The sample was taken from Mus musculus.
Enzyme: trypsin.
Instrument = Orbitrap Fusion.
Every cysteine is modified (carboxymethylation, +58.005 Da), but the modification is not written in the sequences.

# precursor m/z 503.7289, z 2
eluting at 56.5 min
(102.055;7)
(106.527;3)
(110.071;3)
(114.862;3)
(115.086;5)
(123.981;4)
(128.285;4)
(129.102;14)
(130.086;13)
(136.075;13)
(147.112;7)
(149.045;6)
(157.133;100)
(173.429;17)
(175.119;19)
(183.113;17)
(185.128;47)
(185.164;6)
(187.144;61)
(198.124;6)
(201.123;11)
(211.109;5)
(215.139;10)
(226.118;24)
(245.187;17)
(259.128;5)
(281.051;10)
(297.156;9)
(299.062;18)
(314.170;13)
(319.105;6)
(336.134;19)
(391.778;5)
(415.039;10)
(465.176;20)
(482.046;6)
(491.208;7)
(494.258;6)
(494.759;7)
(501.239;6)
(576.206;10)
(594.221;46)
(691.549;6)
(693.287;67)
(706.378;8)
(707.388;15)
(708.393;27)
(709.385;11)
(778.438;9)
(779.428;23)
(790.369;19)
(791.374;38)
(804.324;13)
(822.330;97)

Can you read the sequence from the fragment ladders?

The precursor is at m/z 503.7289, its charge is 2+, and its neutral mass is 1005.443 Da.

The y ions, taken from the C-terminus, build up from water plus a proton (19.018):
y1 175.119: +156.101 = R
y2 336.134: +161.015 = C(+58.01)
y3 465.176: +129.042 = E
y4 594.221: +129.045 = E
y5 693.287: +99.066 = V
y6 822.330: +129.043 = E
Step from the final y ion to the whole peptide (MH+): 184.12 = possibly A + L/I (order not shown)

From a start of one proton (1.007), the b ions read from the N-terminal end:
b2 185.128: +184.121 = possibly A + L/I (order not shown)
b3 314.170: +129.042 = E

The steps fix [184.121 Da]EVEECR, where a mass stands for residues that they leave open.

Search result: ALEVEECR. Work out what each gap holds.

- AL: calculated 184.121, observed 184.121
Whole peptide: calculated 1005.444 Da, measured 1005.443.

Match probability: 0.99
Explained peaks: 175.12 y1 +R; 336.13 y2 +C; 465.18 y3 +E; 594.22 y4 +E; 693.29 y5 +V; 822.33 y6 +E; 185.13 b2 +AL; 314.17 b3 +E; 319.11 y2-NH3; 576.21 y4-H2O; 804.32 y6-H2O; 157.13 a2; 102.06 immonium E